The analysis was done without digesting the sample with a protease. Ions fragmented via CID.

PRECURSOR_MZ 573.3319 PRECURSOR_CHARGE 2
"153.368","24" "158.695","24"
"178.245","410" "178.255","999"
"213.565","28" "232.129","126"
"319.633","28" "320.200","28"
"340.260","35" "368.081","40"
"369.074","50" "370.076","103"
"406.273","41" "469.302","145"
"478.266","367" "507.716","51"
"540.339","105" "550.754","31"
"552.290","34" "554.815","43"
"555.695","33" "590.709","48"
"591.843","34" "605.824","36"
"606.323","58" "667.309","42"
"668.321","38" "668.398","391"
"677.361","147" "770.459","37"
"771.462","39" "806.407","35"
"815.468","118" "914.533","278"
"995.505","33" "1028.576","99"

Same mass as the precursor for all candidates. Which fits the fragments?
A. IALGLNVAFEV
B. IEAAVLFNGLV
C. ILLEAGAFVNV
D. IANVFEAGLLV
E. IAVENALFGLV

C

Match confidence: 99%
Ions assigned: 232.129 is y2; 340.260 is b3; 469.302 is b4; 478.266 is y4; 540.339 is b5; 606.323 is y6; 668.398 is b7; 677.361 is y7; 806.407 is y8; 815.468 is b8; 914.533 is b9; 1028.576 is b10